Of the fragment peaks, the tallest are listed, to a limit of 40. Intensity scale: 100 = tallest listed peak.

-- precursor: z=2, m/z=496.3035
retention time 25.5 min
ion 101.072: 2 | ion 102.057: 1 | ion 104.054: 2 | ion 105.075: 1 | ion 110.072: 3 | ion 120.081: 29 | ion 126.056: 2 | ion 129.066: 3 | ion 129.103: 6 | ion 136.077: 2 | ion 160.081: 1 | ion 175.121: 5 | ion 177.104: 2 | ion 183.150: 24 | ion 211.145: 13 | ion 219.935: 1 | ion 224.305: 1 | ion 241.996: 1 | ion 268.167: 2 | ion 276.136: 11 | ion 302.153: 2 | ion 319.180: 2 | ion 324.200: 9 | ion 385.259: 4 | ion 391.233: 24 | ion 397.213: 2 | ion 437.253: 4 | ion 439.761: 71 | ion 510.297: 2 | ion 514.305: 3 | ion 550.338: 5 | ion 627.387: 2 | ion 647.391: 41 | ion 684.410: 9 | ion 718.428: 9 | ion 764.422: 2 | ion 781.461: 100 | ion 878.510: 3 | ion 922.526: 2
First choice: LPPGLELPR
Certainty: 0.99
Alternative assignments: none found
Mods: none | Elemental formula: C46H78N12O12 | Monoisotopic mass: 990.5862 Da | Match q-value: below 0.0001 | Source protein: NH(3)-dependent NAD(+) synthetase (nadE, A0A8S0XAR9) | Location: 244-252 | Measured neutral mass: 990.592 Da | Order not fixed by the main ion series: L7-P8
Identified fragments: 175.12 y1 | 385.26 y3 | 514.31 y4 | 627.39 y5 | 684.41 y6 | 781.46 y7 | 391.23 y7++ | 878.51 y8 | 439.76 y8++ | 211.15 b2 | 183.15 a2 | 268.17 PGL internal | 397.21 PGLE internal | 510.30 PGLEL internal | 102.06 imm E
Probably co-isolated: AGFAPLYVR (2+), giving 129.07 b2 | 276.14 b3 | 437.25 y3 | 550.34 y4 | 647.39 y5 | 718.43 y6 | 922.53 y8

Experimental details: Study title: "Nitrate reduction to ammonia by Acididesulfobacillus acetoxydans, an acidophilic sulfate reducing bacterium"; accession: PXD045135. Sample origin: Acididesulfobacillus acetoxydans. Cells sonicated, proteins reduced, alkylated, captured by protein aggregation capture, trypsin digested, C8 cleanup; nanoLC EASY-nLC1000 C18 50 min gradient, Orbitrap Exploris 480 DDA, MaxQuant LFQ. Conditions of this sample: strain: DSM 29876; material: cells; medium: anoxic basal medium with glycerol and yeast extract; time: mid-exponential phase; treatment: nitrate as electron acceptor (20 mM nitrate). The enzyme used for digestion was trypsin. Spectra from Orbitrap Exploris 480, fragmentation method HCD.